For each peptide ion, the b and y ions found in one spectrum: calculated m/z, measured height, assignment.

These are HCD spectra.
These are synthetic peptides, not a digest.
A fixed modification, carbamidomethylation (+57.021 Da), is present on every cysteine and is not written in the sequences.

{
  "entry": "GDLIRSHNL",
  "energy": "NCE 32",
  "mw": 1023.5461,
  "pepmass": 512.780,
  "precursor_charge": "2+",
  "ms2": [[132.102, 702, "y_1"], [173.056, 877, "b_2"], [246.145, 2456, "y_2"], [286.140, 2280, "b_3"], [370.214, 2106, "y_6^2"], [383.204, 702, "y_3"], [390.212, 6313, "b_7^2"], [399.224, 1404, "b_4"], [426.756, 2983, "y_7^2"], [447.233, 10000, "b_8^2"], [470.236, 526, "y_4"], [484.270, 702, "y_8^2"], [555.325, 1930, "b_5"], [626.337, 3684, "y_5"], [642.357, 1930, "b_6"], [739.421, 3333, "y_6"], [779.416, 7192, "b_7"], [852.505, 1053, "y_7"], [893.459, 526, "b_8"]]
}

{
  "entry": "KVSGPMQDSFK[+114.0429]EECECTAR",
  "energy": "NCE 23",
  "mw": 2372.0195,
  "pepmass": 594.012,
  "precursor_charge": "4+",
  "ms2": [[175.119, 500, "y_1"], [228.171, 600, "b_2"], [235.142, 600, "b_5^2"], [246.156, 600, "y_2"], [254.121, 500, "y_4^2"], [300.662, 400, "b_6^2"], [315.203, 500, "b_3"], [318.642, 400, "y_5^2"], [347.204, 1400, "y_3"], [364.692, 1400, "b_7^2"], [372.224, 2400, "b_4"], [398.657, 900, "y_6^2"], [422.205, 1801, "b_8^2"], [463.179, 400, "y_7^2"], [465.721, 1400, "b_9^2"], [469.277, 2900, "b_5"], [507.234, 3501, "y_4"], [510.882, 400, "y_11^3"], [527.700, 500, "y_8^2"], [591.910, 1200, "y_13^3"], [600.317, 5298, "b_6"], [636.277, 2400, "y_5"], [648.769, 5200, "y_9^2"], [660.324, 1200, "b_11^2"], [722.303, 6001, "y_10^2"], [724.846, 1000, "b_12^2"], [728.376, 1200, "b_7"], [765.819, 5298, "y_11^2"], [789.367, 1300, "b_13^2"], [796.308, 1400, "y_6"], [823.333, 10000, "y_12^2"], [843.403, 1000, "b_8"], [869.382, 600, "b_14^2"], [887.362, 1801, "y_13^2"], [925.350, 700, "y_7"], [930.435, 800, "b_9"], [933.904, 600, "b_15^2"], [1054.393, 1100, "y_8"]]
}

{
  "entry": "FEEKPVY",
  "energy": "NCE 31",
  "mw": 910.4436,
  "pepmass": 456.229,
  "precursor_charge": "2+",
  "ms2": [[182.081, 4800, "y_1"], [277.118, 2300, "b_2"], [281.150, 900, "y_2"], [378.202, 10000, "y_3"], [506.297, 1400, "y_4"], [631.309, 600, "b_5"], [635.340, 2200, "y_5"], [730.377, 900, "b_6"], [764.383, 2300, "y_6"]]
}

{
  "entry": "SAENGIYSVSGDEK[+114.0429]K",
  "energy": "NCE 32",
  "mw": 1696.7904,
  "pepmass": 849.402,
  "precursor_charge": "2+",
  "ms2": [[147.113, 1000, "y_1"], [159.076, 1700, "b_2"], [288.119, 1000, "b_3"], [389.251, 2900, "y_2"], [459.183, 2200, "b_5"], [518.293, 2200, "y_3"], [633.320, 800, "y_4"], [690.342, 2200, "y_5"], [777.374, 7100, "y_6"], [876.442, 2400, "y_7"], [963.474, 5698, "y_8"], [1126.537, 10000, "y_9"], [1239.622, 1000, "y_10"], [1296.643, 1600, "y_11"], [1410.686, 700, "y_12"]]
}